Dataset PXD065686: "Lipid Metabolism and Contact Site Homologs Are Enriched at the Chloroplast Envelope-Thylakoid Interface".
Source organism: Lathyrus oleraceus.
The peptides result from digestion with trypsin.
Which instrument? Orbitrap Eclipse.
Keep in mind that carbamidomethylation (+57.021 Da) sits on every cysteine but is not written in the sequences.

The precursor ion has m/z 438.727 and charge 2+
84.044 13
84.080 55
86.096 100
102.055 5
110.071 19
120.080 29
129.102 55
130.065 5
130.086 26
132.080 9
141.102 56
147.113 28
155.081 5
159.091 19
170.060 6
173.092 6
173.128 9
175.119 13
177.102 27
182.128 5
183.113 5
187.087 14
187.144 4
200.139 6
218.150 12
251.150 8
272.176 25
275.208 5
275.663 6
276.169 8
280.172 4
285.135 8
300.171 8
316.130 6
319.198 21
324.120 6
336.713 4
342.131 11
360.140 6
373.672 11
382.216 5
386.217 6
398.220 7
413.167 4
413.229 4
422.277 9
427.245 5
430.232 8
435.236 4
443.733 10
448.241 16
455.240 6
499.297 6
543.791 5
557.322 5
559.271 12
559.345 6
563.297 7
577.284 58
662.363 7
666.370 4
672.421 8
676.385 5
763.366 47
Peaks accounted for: 84.04 = immonium E-H2O; 84.08 = immonium K-NH3; 86.10 = immonium L/I; 102.06 = immonium E; 129.10 = y1-H2O; 130.09 = y1-NH3; 147.11 = y1; 155.08 = int TA-H2O; 159.09 = immonium W; 173.09 = int TA; 200.14 = y2-H2O; 218.15 = y2; 272.18 = a2; 300.17 = b2; 316.13 = int WE; 319.20 = y3; 342.13 = int EET-H2O; 360.14 = int EET; 373.67 = y6-NH3^2+; 430.23 = y4-H2O; 448.24 = y4; 559.27 = y5-H2O; 577.28 = y5; 763.37 = y6
Hits:
- LWEETAK (confidence 0.99)
PTMs: none
Formula: C40H61N9O13
Calculated mass: 875.4389 Da
Share of listed intensity explained: 61%
Bond coverage: 6 of 6
Taxon: Pisum sativum
Residues the ladder does not order: none